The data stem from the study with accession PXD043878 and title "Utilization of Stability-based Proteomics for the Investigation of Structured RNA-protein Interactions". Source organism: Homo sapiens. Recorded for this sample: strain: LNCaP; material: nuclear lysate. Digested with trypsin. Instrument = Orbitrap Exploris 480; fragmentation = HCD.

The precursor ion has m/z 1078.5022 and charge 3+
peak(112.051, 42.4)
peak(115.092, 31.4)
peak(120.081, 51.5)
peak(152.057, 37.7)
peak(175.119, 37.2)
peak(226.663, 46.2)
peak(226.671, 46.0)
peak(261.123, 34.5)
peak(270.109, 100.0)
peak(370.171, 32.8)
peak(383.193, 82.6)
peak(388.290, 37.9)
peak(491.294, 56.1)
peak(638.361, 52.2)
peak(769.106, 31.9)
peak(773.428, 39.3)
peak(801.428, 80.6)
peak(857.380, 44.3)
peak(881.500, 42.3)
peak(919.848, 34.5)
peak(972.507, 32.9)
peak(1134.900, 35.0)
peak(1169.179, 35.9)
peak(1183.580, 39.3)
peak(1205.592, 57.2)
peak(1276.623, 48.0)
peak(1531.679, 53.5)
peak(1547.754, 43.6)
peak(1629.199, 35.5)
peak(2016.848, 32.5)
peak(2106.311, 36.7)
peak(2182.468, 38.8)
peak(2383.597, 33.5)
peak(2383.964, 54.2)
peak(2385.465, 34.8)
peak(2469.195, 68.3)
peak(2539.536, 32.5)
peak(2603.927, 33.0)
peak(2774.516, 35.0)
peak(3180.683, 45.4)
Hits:
- (tmtpro)-WFYPGNNPYTGTPDWLYAGDYFER - 90%
Chemical formula: C149[13C]7H202N32[15N]2O42; Explained intensity: 25%; Bond coverage: 7 of 23; Protein's organism: Homo sapiens; Observed mass: 3232.485 Da; Stretches of unproven order: P4-N7, P8-T12, P13-Y17, A18-E23
Explained peaks:
peak(112.051, 42.4) [unassigned]
peak(115.092, 31.4) [unassigned]
peak(120.081, 51.5) [imm. F]
peak(152.057, 37.7) [unassigned]
peak(175.119, 37.2) [y1]
peak(226.663, 46.2) [unassigned]
peak(226.671, 46.0) [unassigned]
peak(261.123, 34.5) [unassigned]
peak(270.109, 100.0) [unassigned]
peak(370.171, 32.8) [unassigned]
peak(383.193, 82.6) [unassigned]
peak(388.290, 37.9) [unassigned]
peak(491.294, 56.1) [b1]
peak(638.361, 52.2) [b2]
peak(769.106, 31.9) [unassigned]
peak(773.428, 39.3) [a3]
peak(801.428, 80.6) [b3]
peak(857.380, 44.3) [y7]
peak(881.500, 42.3) [unassigned]
peak(919.848, 34.5) [unassigned]
peak(972.507, 32.9) [unassigned]
peak(1134.900, 35.0) [unassigned]
peak(1169.179, 35.9) [unassigned]
peak(1183.580, 39.3) [b7]
peak(1205.592, 57.2) [unassigned]
peak(1276.623, 48.0) [unassigned]
peak(1531.679, 53.5) [y12]
peak(1547.754, 43.6) [unassigned]
peak(1629.199, 35.5) [unassigned]
peak(2016.848, 32.5) [unassigned]
peak(2106.311, 36.7) [unassigned]
peak(2182.468, 38.8) [unassigned]
peak(2383.597, 33.5) [unassigned]
peak(2383.964, 54.2) [unassigned]
peak(2385.465, 34.8) [unassigned]
peak(2469.195, 68.3) [unassigned]
peak(2539.536, 32.5) [unassigned]
peak(2603.927, 33.0) [unassigned]
peak(2774.516, 35.0) [unassigned]
peak(3180.683, 45.4) [unassigned]